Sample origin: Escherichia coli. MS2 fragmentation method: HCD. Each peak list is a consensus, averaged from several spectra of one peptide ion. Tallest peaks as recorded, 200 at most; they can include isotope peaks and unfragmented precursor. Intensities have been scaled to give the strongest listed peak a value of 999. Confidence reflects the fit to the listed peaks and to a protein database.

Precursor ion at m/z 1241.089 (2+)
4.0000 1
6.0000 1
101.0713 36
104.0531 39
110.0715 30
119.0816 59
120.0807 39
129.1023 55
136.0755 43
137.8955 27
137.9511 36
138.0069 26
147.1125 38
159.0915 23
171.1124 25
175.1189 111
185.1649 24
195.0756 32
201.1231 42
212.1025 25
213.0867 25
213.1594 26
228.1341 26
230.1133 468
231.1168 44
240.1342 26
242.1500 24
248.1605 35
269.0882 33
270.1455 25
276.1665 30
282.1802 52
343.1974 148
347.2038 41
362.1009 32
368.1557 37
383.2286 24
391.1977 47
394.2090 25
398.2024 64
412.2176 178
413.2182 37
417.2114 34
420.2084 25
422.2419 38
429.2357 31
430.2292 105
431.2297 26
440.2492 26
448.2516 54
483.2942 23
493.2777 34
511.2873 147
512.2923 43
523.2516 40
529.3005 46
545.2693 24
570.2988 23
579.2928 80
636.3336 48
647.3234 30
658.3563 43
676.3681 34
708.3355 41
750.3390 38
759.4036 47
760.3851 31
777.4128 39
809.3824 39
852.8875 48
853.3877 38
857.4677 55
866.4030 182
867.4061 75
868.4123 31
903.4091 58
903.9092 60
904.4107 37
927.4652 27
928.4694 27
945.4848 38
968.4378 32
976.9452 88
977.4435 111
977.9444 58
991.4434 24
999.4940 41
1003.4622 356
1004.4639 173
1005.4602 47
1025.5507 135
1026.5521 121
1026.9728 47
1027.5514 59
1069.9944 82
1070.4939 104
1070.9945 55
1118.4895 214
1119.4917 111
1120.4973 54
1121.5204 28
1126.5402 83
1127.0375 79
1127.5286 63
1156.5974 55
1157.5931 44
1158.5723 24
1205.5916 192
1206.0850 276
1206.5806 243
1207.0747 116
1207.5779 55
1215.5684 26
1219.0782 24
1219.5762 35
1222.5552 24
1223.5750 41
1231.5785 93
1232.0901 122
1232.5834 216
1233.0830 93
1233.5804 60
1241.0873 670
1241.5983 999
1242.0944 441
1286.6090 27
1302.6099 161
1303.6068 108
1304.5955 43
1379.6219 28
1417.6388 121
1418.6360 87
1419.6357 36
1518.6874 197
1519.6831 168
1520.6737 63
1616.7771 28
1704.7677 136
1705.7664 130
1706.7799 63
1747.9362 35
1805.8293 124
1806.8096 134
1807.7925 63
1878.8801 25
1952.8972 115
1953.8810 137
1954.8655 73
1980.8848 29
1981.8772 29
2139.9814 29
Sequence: TQISVFTWTDAIDHGTEMTATR
Reliability: secure, 99%
Modifications: none | Molecular formula: C107H165N29O37S | Calculated monoisotopic mass: 2480.1642 Da | Matched intensity: 70% | Residues whose order the peaks leave open: T1-Q2
Identified fragments: 101.0713 [immonium Q], 104.0531 [immonium M], 110.0715 [immonium H], 120.0807 [immonium F], 159.0915 [immonium W], 175.1189 [y1], 201.1231 [internal-IS], 212.1025 [b2-18], 213.0867 [b2-17], 230.1133 [b2], 231.1168 [b2 iso1], 242.1500 [internal-QI], 276.1665 [y2], 343.1974 [b3], 347.2038 [y3], 412.2176 [b4-18], 413.2182 [b4-18 iso1], 430.2292 [b4], 431.2297 [b4 iso1], 448.2516 [y4], 511.2873 [b5-18], 512.2923 [b5-18 iso1], 529.3005 [b5], 579.2928 [y5], 658.3563 [b6-18], 676.3681 [b6], 708.3355 [y6], 759.4036 [b7-18], 760.3851 [b7-17], 777.4128 [b7], 809.3824 [y7], 852.8875 [y15^2], 853.3877 [y15^2 iso1], 866.4030 [y8], 867.4061 [y8 iso1], 868.4123 [y8 iso2], 903.4091 [y16^2], 903.9092 [y16^2 iso1], 904.4107 [y16^2 iso2], 945.4848 [b8-18], 968.4378 [y17-17^2], 976.9452 [y17^2], 977.4435 [y17^2 iso1], 977.9444 [y17^2 iso2], 1003.4622 [y9], 1004.4639 [y9 iso1], 1005.4602 [y9 iso2], 1069.9944 [y19^2], 1070.4939 [y19^2 iso1], 1070.9945 [y19^2 iso2], 1118.4895 [y10], 1119.4917 [y10 iso1], 1120.4973 [y10 iso2], 1126.5402 [y20^2], 1127.0375 [y20^2 iso1], 1127.5286 [y20^2 iso2], 1231.5785 [y11], 1232.5834 [prec-17^2], 1233.0830 [prec-17^2 iso1], 1233.5804 [prec-17^2 iso2], 1241.0873 [prec^2], 1241.5983 [prec^2 iso1], 1242.0944 [prec^2 iso2], 1302.6099 [y12], 1303.6068 [y12 iso1], 1304.5955 [y12 iso2], 1417.6388 [y13], 1418.6360 [y13 iso1], 1419.6357 [y13 iso2], 1518.6874 [y14], 1519.6831 [y14 iso1], 1520.6737 [y14 iso2], 1704.7677 [y15], 1705.7664 [y15 iso1], 1706.7799 [y15 iso2], 1952.8972 [y17], 1953.8810 [y17 iso1], 1954.8655 [y17 iso2]